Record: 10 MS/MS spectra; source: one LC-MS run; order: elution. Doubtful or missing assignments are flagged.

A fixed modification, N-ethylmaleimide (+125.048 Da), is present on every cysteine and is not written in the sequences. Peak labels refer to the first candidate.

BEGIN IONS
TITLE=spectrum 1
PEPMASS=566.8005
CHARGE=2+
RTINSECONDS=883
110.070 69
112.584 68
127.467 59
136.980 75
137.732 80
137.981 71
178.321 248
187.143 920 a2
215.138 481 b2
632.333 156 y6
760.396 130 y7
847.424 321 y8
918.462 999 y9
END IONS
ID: TLASQQATNAK
Probability: 0.90
Alternatives: n/a
Molecular formula: C46H81N15O18
Theoretical neutral mass: 1131.5884 Da
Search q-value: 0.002
Precursor neutral mass: 1131.586 Da
Order taken from the database: T1-L2, Q6-K11

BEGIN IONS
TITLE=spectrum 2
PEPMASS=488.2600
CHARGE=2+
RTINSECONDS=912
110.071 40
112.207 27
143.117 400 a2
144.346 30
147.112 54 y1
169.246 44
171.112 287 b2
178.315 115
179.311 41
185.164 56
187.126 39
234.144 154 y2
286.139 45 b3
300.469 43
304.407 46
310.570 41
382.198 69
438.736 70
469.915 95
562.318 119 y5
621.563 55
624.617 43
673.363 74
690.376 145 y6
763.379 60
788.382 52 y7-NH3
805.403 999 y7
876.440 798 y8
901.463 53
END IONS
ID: VADQNTISK
Probability: 0.85
Alternatives: n/a
Molecular formula: C40H70N12O16
Theoretical neutral mass: 974.5033 Da
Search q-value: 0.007
Precursor neutral mass: 974.505 Da
Order taken from the database: N5-I7

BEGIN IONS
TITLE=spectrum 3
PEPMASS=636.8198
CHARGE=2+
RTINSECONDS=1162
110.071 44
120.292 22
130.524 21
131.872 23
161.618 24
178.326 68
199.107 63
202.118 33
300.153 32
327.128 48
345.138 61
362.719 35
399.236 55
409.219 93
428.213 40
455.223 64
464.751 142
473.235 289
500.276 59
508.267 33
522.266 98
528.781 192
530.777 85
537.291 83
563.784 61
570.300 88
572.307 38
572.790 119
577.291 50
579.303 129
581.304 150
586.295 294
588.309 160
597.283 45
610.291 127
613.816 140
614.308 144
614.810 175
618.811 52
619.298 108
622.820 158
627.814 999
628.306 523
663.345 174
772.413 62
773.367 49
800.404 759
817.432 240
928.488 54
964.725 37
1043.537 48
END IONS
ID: unknown
Precursor neutral mass: 1271.625 Da

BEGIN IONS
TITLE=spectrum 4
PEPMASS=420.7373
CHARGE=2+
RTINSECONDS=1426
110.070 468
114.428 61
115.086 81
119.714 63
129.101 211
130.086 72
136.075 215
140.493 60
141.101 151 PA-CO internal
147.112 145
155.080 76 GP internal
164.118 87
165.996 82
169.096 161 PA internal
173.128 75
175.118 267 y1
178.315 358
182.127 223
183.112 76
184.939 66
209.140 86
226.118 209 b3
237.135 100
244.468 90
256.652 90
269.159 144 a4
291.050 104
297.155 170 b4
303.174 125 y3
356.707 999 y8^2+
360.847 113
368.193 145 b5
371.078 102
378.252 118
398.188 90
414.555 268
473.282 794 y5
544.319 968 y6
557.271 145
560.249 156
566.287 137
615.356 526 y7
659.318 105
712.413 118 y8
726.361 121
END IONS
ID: AGPAAGLAGR
Probability: 0.95
Alternatives: n/a
Molecular formula: C35H61N13O11
Theoretical neutral mass: 839.4613 Da
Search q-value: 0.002
Precursor neutral mass: 839.460 Da
Order taken from the database: A1-G2, G6-L7, A8-G9

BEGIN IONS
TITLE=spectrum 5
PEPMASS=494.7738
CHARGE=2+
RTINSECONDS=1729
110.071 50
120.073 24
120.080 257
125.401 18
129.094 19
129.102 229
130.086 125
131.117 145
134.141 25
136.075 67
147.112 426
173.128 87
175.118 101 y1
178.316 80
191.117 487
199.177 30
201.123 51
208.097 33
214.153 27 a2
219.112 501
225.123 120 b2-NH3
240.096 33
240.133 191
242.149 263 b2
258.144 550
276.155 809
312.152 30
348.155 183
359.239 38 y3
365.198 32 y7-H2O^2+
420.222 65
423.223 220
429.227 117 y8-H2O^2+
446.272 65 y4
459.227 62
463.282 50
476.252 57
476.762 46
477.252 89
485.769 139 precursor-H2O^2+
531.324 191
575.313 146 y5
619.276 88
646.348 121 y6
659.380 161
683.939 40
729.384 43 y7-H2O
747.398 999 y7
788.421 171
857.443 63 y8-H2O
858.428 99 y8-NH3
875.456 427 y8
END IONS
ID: LQTAESALR
Probability: 0.99
Alternatives: n/a
Molecular formula: C41H73N13O15
Theoretical neutral mass: 987.5349 Da
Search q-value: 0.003
Precursor neutral mass: 987.533 Da
Order taken from the database: A7-L8

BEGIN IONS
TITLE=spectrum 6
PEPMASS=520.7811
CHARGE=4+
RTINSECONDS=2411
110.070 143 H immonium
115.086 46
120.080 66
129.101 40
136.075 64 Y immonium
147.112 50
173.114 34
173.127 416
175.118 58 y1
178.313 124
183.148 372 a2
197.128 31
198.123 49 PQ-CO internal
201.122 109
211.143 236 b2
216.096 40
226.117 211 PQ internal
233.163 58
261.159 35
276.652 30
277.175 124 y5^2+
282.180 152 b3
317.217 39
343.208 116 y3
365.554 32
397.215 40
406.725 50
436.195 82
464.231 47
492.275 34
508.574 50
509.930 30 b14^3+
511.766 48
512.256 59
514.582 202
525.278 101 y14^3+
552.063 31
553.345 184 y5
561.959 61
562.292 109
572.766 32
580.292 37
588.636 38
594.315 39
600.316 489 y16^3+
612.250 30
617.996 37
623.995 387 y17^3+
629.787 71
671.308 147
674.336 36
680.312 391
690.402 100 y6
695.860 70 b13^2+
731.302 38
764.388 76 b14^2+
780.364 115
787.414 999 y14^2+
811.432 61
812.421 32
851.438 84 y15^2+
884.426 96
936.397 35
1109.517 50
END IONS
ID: PLAPQPYGRPTPDHPLPAR
Probability: 0.90
Alternatives: n/a
Molecular formula: C95H146N28O25
Theoretical neutral mass: 2079.1014 Da
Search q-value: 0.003
Precursor neutral mass: 2079.095 Da
Order taken from the database: P1-L2, P6-D13, P15-L16, P17-A18

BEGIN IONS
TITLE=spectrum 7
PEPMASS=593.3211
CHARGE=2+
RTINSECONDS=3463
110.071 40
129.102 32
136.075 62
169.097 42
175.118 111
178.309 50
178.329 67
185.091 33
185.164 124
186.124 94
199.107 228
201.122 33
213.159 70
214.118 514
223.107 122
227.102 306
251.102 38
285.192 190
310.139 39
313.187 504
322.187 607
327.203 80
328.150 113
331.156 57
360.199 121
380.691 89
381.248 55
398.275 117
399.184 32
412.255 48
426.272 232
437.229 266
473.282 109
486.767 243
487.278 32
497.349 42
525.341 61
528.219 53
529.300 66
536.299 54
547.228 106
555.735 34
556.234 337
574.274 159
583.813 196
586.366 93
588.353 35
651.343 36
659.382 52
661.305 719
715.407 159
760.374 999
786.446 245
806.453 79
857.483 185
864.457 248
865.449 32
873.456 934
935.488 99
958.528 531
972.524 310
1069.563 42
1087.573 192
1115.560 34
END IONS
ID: no peptide assigned
Precursor neutral mass: 1184.628 Da

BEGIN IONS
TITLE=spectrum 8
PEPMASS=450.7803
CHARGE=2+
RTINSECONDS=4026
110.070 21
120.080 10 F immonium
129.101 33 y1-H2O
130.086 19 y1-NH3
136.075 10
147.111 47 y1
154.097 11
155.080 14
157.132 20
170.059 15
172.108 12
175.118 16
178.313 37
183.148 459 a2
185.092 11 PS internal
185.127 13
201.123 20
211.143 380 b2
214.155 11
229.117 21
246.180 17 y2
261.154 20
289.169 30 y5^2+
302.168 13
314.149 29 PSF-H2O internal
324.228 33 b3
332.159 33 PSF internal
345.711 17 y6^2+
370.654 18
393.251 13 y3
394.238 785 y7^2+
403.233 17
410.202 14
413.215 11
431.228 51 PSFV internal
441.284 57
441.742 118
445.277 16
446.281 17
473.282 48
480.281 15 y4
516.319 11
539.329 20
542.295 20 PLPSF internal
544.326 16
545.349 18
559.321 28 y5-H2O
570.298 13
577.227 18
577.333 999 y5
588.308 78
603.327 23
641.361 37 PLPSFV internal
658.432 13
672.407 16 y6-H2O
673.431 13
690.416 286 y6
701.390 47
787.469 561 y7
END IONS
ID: IPLPSFVK
Probability: 0.98
Alternatives: n/a
Molecular formula: C45H73N9O10
Theoretical neutral mass: 899.5480 Da
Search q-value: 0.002
Precursor neutral mass: 899.546 Da
Order taken from the database: none

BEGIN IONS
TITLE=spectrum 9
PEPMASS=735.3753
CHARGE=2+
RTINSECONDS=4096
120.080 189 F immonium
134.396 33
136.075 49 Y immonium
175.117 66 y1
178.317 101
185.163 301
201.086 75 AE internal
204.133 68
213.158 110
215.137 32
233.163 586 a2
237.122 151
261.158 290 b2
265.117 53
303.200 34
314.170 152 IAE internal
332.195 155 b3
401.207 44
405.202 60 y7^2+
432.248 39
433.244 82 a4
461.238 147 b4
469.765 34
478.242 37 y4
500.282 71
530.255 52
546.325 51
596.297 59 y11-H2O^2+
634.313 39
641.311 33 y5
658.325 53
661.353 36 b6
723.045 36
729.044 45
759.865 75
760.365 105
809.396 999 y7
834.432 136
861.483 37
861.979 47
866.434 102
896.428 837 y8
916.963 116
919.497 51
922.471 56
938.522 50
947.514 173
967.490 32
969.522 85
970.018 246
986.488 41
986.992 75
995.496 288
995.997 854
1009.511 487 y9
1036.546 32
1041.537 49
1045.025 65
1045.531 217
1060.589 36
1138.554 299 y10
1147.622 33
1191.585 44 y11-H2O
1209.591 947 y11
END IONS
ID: FIAELSPAYMTAR
Probability: 0.99
Alternatives: n/a
Molecular formula: C67H104N16O19S
Theoretical neutral mass: 1468.7384 Da
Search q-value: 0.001
Precursor neutral mass: 1468.736 Da
Order taken from the database: F1-I2, P7-A8, M10-A12

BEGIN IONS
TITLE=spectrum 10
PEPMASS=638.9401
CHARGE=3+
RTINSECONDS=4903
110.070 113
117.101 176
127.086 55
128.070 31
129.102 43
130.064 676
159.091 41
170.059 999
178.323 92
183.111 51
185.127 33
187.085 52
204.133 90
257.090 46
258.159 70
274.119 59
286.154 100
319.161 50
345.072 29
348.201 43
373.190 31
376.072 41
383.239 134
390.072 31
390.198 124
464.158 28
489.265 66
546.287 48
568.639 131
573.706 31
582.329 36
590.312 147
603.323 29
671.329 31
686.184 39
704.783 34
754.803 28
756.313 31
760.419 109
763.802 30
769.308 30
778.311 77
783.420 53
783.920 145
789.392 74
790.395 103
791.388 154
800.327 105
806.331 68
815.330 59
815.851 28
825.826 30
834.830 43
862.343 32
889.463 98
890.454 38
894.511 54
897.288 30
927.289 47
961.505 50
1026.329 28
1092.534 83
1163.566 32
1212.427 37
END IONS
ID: unidentified
Precursor neutral mass: 1913.798 Da

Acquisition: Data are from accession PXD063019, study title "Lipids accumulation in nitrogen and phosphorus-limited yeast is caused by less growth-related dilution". The study's record names Yarrowia lipolytica and Rhodotorula toruloides. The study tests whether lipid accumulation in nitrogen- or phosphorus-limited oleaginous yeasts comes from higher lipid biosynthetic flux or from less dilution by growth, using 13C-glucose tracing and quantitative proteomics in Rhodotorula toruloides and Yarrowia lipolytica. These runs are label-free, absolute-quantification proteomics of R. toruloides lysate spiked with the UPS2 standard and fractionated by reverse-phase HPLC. Cryomilled cells lysed in SDS, reduced, NEM-alkylated, methanol-chloroform precipitated, UPS2 spiked, LysC/trypsin digested, medium-pH reverse-phase fractionated into 24 fractions; label-free DDA on nLC-1200 with Orbitrap Fusion Lumos, 90-min gradient. Sample details: strain: IFO0880; material: cells; method: label-free data-dependent acquisition, Orbitrap Fusion Lumos. Enzyme: trypsin. Method used for fragmentation: HCD.